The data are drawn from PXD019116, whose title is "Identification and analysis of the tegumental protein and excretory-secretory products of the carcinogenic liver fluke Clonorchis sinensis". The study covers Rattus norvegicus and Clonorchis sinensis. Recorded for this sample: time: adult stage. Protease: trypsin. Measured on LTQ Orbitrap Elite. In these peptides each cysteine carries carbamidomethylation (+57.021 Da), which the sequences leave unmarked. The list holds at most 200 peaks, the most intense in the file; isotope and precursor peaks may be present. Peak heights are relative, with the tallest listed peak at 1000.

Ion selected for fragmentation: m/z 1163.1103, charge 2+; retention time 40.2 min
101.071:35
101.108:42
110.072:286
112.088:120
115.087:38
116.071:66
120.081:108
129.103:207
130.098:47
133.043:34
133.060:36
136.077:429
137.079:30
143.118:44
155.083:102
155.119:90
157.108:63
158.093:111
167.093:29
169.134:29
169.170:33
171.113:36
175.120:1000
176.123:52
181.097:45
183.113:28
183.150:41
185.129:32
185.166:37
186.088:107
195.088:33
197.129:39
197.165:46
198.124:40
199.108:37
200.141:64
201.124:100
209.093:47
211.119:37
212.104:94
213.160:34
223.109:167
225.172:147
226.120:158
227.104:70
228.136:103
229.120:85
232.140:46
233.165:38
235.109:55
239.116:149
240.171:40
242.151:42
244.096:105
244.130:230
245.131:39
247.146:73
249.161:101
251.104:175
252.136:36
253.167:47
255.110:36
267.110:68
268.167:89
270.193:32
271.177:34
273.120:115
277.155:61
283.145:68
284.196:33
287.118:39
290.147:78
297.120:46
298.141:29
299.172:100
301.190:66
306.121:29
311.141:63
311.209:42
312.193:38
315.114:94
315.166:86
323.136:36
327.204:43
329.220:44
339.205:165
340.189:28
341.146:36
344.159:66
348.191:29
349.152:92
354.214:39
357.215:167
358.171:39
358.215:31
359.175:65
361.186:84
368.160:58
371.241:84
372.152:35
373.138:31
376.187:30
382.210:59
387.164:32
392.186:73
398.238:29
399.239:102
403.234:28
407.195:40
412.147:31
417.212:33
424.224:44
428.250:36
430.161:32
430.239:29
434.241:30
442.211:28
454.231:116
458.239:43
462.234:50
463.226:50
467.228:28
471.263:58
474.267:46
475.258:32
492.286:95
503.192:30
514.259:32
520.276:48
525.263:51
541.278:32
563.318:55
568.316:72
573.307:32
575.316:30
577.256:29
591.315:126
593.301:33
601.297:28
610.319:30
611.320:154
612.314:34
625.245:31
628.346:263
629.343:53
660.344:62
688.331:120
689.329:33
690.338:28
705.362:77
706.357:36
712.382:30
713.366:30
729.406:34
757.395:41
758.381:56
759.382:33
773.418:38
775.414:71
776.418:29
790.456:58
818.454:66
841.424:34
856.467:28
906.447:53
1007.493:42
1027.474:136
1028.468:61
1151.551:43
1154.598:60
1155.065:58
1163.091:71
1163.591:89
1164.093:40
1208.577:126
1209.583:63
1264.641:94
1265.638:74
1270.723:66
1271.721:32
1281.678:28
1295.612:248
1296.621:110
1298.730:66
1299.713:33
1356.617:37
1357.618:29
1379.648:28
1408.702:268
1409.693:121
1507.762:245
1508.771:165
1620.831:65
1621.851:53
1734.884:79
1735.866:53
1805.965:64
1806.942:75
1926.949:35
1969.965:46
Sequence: KDLYANIVLSGGSTMFPGIADR (very high, 99%)
PTMs: none | Calculated mass: 2324.1835 Da | Mass error: +9.7 ppm | Residues whose order the peaks leave open: K1-D2, G12-S13, P17-G18
Identified fragments: 101.108 [a1] | 112.088 [immonium R-NH3] | 120.081 [immonium F] | 136.077 [immonium Y] | 137.079 [immonium Y 13C] | 143.118 [int GI-CO] | 155.083 [int PG] | 157.108 [y1-H2O] | 158.093 [y1-NH3] | 171.113 [int GI] | 175.120 [y1] | 176.123 [y1 13C] | 183.113 [int LS-H2O] | 185.129 [int IA] | 185.166 [int IV-CO] | 186.088 [int AN] | 200.141 [int NI-CO] | 201.124 [int LS] | 213.160 [int IV] | 226.120 [b2-H2O] | 227.104 [b2-NH3] | 228.136 [int NI] | 229.120 [int DL] | 235.109 [int YA] | 242.151 [int GIA] | 244.130 [b2] | 245.131 [int FP] | 249.161 [int LY-CO] | 268.167 [int PGI] | 273.120 [y2-NH3] | 277.155 [int LY] | 290.147 [y2] | 299.172 [int ANI] | 315.166 [int LSGG] | 327.204 [int NIV] | 329.220 [a3] | 339.205 [b3-H2O] | 340.189 [b3-NH3] | 344.159 [y3-NH3] | 348.191 [int LYA] | 349.152 [int YAN] | 357.215 [b3] | 358.215 [b3 13C] | 361.186 [y3] | 392.186 [int DLY] | 398.238 [int ANIV] | 454.231 [int PGIAD] | 462.234 [int LYAN] | 474.267 [y4] | 492.286 [a4] | 514.259 [y5-NH3] | 520.276 [b4] | 563.318 [a5] | 573.307 [b5-H2O] | 591.315 [b5] | 611.320 [y6-NH3] | 628.346 [y6] | 688.331 [b6-NH3] | 689.329 [b6-NH3 13C] | 690.338 [b6-NH3 13C2] | 705.362 [b6] | 757.395 [y7-H2O] | 758.381 [y7-NH3] | 759.382 [y7-NH3 13C] | 775.414 [y7] | 776.418 [y7 13C] | 818.454 [b7] | 906.447 [y8] | 1007.493 [y9] | 1151.551 [y11] | 1154.598 [p-NH3++] | 1208.577 [y12] | 1209.583 [y12 13C] | 1295.612 [y13] | 1296.621 [y13 13C] | 1408.702 [y14] | 1409.693 [y14 13C] | 1507.762 [y15] | 1508.771 [y15 13C] | 1620.831 [y16] | 1734.884 [y17]